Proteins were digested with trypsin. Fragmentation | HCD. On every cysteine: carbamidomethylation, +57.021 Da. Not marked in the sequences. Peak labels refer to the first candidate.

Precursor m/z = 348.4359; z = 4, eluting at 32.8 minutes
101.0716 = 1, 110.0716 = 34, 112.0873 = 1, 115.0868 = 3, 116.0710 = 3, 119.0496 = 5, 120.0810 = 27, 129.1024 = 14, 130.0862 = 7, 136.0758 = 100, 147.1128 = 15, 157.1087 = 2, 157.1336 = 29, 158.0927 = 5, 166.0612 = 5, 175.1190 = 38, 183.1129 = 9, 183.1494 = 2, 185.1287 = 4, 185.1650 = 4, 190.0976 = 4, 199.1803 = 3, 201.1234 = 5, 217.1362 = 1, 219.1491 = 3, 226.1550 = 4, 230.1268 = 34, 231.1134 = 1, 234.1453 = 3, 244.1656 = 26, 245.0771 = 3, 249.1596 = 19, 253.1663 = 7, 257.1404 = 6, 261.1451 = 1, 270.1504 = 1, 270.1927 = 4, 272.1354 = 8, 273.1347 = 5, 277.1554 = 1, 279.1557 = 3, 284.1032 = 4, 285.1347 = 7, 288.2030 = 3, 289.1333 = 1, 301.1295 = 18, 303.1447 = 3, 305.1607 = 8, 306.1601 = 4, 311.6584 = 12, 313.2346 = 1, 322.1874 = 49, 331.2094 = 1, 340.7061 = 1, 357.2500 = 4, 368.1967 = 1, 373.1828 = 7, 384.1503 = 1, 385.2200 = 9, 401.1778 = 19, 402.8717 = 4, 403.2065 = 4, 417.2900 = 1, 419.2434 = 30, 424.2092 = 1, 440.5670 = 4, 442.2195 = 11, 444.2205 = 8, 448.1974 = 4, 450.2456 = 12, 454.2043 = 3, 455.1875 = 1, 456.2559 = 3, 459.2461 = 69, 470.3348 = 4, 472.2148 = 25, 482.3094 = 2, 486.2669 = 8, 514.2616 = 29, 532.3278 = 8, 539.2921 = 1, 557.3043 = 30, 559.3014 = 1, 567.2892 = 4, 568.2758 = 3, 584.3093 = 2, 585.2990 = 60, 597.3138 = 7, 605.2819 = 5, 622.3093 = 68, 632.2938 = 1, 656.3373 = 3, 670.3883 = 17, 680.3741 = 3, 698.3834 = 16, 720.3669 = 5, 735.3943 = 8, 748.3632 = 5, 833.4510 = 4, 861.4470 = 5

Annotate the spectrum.
ion	m/z
y1	175.1190
y2	322.1874
y3	459.2461
y3^2	230.1268
y4	622.3093
y4^2	311.6584
y5	735.3943
y5^2	368.1967
y9^3	402.8717
y10^3	440.5670
b2	185.1287
b4	456.2559
b5	585.2990
b6	656.3373
y1-H2O	157.1087
y1-NH3	158.0927
y2-NH3	305.1607
y3-NH3	442.2195
y4-NH3	605.2819
y4-NH3^2	303.1447
b5-H2O	567.2892
b5-NH3	568.2758
a2	157.1336
a3	313.2346
a5	557.3043
internal DE	245.0771
internal IY-CO	249.1596
internal HF-CO	257.1404
internal IR	270.1927
internal RD	272.1354
internal YH-CO	273.1347
internal IY	277.1554
internal HF	285.1347
internal YH	301.1295
internal IRD	385.2200
internal RDE	401.1778
internal YHF	448.1974
internal RDEA	472.2148
internal IRDE	514.2616
imm. H	110.0716
imm. R-NH3	112.0873
imm. F	120.0810
imm. Y	136.0758
y9^3 iso1	403.2065

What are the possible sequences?
AIRDEAIYHFR (very high, 99%)